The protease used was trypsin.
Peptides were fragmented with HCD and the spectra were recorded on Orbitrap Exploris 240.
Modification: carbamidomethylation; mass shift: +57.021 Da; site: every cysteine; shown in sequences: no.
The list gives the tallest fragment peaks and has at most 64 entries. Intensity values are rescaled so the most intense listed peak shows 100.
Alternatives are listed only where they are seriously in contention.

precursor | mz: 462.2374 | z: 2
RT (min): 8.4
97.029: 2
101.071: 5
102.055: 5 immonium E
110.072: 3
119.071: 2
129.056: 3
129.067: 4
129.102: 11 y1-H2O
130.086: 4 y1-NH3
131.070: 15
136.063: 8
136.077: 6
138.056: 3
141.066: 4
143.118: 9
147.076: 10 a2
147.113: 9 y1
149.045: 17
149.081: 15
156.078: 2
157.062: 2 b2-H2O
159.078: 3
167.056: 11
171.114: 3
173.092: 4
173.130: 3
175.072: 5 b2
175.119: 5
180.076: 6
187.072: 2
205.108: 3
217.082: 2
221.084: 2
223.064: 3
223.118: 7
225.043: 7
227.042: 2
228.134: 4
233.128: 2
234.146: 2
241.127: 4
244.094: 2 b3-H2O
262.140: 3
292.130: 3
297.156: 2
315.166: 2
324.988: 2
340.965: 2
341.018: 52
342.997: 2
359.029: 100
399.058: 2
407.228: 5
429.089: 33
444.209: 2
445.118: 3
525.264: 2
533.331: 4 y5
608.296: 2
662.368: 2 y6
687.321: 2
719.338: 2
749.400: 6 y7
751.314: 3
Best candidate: SSSETATLK (90%)
Chemical formula: C37H66N10O17; Monoisotopic mass: 922.4607 Da; Mass error: -0.5 ppm; Explained intensity: 13%; Cleavages seen: 4 of 8; Precursor neutral mass: 922.460 Da; Stretches of unproven order: T5-L8